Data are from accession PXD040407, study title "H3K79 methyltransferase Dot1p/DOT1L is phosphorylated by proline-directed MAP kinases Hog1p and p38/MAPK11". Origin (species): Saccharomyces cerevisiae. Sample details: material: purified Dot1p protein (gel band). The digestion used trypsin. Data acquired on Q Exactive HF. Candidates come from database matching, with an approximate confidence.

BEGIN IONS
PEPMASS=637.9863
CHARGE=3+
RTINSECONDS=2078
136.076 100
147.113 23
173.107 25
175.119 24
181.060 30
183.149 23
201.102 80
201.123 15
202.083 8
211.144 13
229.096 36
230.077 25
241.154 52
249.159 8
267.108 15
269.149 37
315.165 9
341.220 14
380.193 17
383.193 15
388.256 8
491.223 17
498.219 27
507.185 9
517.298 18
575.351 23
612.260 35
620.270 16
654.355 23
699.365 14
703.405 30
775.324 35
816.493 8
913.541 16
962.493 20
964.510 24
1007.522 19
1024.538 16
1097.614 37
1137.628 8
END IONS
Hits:
#1 [Delta:H(2)C(2)]-IENDNYIQEIHELQK (highly likely)
Calculated mass: 1910.9374 Da
Precursor error: -0.2 ppm
Explained intensity: 52%
Bonds covered: 10 of 14
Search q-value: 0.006
Taxon: Saccharomyces cerevisiae
Residues whose order the peaks leave open: I1-E2, Q8-I10, L13-Q14
Explained peaks:
mz,ion
136.076,Imm-Y
147.113,y_1
202.083,internal ND-CO
230.077,internal ND
241.154,a_2
267.108,internal HE
269.149,b_2
380.193,internal EIH
383.193,b_3
388.256,y_3
498.219,b_4
507.185,internal NDNY
517.298,y_4
612.260,b_5
654.355,y_5
699.365,y_11-NH3^2
775.324,b_6
1007.522,y_8-NH3
1024.538,y_8
1137.628,y_9